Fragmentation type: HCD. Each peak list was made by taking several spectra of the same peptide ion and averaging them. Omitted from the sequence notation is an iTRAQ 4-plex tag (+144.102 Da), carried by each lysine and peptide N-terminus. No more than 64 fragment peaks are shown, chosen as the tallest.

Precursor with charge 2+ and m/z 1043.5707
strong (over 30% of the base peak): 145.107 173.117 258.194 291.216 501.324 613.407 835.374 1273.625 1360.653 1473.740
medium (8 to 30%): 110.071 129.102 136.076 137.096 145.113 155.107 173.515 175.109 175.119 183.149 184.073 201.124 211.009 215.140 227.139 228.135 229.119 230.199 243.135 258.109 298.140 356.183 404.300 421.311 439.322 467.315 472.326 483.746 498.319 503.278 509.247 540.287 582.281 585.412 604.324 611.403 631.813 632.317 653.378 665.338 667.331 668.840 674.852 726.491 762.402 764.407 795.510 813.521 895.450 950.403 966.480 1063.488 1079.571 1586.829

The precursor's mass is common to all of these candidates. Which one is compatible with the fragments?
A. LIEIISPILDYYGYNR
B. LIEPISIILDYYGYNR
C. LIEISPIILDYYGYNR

Answer: A
b and y ions matched in the spectrum: 13 for A, 7 for B and 9 for C.

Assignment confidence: very high, 99%
Fragment annotation:
imm(Y)	136.076
cleaved tag	145.107
y1	175.119
internal IS	201.124
internal IE-CO	215.140
internal LD	229.119
a1	230.199
internal IE	243.135
b1	258.194
a3	472.326
y4	509.247
a4	585.412
b4	613.407
b5	726.491
b6-H2O	795.510
b6	813.521
y6	835.374
y7	950.403
y8	1063.488
y10	1273.625
y11	1360.653
y12	1473.740
y13	1586.829